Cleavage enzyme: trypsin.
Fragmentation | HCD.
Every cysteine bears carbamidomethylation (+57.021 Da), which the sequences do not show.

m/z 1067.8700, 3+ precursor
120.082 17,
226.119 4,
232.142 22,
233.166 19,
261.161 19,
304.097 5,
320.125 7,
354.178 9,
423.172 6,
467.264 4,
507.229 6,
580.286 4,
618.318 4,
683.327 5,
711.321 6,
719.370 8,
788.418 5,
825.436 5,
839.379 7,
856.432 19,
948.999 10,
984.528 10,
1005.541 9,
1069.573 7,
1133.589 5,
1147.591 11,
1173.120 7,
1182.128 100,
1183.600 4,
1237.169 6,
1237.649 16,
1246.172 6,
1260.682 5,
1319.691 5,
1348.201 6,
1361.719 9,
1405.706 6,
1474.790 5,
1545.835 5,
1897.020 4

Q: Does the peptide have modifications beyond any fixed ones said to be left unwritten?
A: None.

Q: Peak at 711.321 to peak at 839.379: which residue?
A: The distance between the peaks is 128.058, which fits the residue mass of glutamine (Q), 128.059.

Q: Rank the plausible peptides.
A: FLMDGFQPQQLSTYALTLYKHTATVDGR
Confidence: good

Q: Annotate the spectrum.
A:
232.142,y2+
618.318,y6+
719.370,y7+
856.432,y8+
984.528,y9+
1147.591,y10+
1260.682,y11+
1361.719,y12+
1545.835,y14+
948.999,y17++
1005.541,y18++
1069.573,y19++
1182.128,y21++
1319.691,y23++
1348.201,y24++
1405.706,y25++
261.161,b2+
507.229,b4+
711.321,b6+
839.379,b7+
1173.120,y21-H2O++
1237.649,y22-NH3++
233.166,a2+
683.327,a6+
226.119,internal QP
304.097,internal MDG
320.125,internal DGF
354.178,internal QPQ
467.264,internal PQQL
120.082,imm. F

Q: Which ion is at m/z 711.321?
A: For m/z 711.321, the assignment is b6+: the first 6 residues (FLMDGF), charge 1+.

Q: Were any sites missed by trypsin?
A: Missed after K20; count 1.

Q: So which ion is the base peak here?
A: The m/z 1182.128 peak is y21++, meaning the last 21 residues (PQQLSTYALTLYKHTATVDGR), charge 2+.